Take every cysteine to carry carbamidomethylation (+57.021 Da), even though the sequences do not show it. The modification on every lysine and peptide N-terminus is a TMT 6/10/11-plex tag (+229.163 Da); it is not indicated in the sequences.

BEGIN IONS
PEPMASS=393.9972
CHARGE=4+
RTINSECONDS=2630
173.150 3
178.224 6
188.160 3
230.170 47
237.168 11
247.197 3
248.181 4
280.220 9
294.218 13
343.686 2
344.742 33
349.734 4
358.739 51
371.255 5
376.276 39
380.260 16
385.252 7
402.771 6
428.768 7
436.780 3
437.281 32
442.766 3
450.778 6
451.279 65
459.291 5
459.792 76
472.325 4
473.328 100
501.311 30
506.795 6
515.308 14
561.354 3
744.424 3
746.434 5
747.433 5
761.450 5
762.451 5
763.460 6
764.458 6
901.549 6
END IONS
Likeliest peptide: KEANQAPK [very strong, 99%]
Chemical formula: C61[13C]12H124N15[15N]3O19; Calculated mass: 1571.9604 Da; Mass error: -0.4 ppm; Intensity explained: 56%; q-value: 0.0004; Protein match: Leucine-rich repeat-containing protein 59 (Lrrc59, Q922Q8); Protein positions: 219-226; Observed mass: 1571.960 Da; Residues whose order the peaks leave open: A3-N4
Assignments: 376.276 (y1); 473.328 (y2); 237.168 (y2^2+); 294.218 (b1^2+); 358.739 (b2^2+); 901.549 (b4); 451.279 (b4^2+); 515.308 (b5^2+); 349.734 (b2-18^2+); 385.252 (b3-18^2+); 442.766 (b4-17^2+); 506.795 (b5-17^2+); 230.170 (whole tag)

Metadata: Sample species: Mus musculus. Lysis, trypsin digestion, TMT labelling, pooling, Fe-NTA phosphopeptide enrichment; nanoLC C18 180 min gradient on Orbitrap Fusion Lumos, DDA with HCD MS2 in Orbitrap. Protein cleavage by trypsin. Instrument: Orbitrap Fusion Lumos, HCD.